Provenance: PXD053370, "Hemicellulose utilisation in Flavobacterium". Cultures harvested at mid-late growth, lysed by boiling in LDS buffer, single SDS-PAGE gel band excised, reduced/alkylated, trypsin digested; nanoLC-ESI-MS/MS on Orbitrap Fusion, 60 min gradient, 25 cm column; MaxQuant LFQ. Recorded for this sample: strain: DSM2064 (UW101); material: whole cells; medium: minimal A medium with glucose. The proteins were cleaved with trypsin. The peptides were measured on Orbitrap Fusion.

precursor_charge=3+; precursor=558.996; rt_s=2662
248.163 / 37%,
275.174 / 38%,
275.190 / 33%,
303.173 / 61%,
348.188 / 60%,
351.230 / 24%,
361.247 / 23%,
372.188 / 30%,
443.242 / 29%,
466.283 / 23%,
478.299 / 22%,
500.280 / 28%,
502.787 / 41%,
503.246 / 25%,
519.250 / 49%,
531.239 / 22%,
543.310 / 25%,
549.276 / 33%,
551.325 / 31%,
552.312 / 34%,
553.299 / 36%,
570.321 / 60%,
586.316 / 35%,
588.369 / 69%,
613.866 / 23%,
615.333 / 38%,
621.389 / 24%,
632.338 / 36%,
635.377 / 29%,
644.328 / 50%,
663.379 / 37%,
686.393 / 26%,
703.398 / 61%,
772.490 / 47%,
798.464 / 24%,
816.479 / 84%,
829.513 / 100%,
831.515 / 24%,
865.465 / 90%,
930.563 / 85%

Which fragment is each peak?
248.163 is y2, 351.230 is y6^2+, 361.247 is y3, 372.188 is internal-GINS, 588.369 is y5, 613.866 is y12-H2O^2+, 632.338 is b6, 772.490 is y7, 829.513 is y8, 930.563 is y9

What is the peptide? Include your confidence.
IFGINSLTGAINIITK
Match probability: 99%